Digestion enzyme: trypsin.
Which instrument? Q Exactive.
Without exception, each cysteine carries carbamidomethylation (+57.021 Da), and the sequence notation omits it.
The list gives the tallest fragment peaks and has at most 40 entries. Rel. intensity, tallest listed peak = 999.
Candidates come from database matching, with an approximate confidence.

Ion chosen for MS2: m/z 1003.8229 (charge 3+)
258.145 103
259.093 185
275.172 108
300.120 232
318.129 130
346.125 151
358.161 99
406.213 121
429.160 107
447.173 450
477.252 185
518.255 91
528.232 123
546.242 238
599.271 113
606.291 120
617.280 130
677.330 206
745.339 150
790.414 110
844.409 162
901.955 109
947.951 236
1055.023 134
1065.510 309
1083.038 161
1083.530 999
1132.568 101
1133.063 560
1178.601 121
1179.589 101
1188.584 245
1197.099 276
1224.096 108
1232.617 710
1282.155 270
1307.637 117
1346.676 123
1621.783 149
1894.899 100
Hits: {"TSEEVAQVGTISAN[Deamidated]GEKEIGSMIAEAMQK": 0.95}
Modified residues: deamidation on N14 | Theoretical neutral mass: 3008.4318 Da | Mass error: +5.0 ppm
Fragment ions: 258.145 y2-NH3, 259.093 internal EE, 275.172 y2, 300.120 b3-H2O, 318.129 b3, 346.125 internal SEE, 358.161 internal EEV, 406.213 y3, 429.160 b4-H2O, 447.173 b4, 477.252 y4, 528.232 b5-H2O, 546.242 b5, 599.271 b6-H2O, 606.291 y5, 617.280 b6, 677.330 y6, 745.339 b7, 790.414 y7, 844.409 b8, 947.951 y18++, 1055.023 y20++, 1065.510 y10, 1083.530 y21++, 1133.063 y22++, 1178.601 y11, 1188.584 y23-NH3++, 1197.099 y23++, 1224.096 y24-NH3++, 1232.617 y24++, 1282.155 y25++, 1307.637 y12, 1346.676 y26++, 1621.783 y15, 1894.899 y18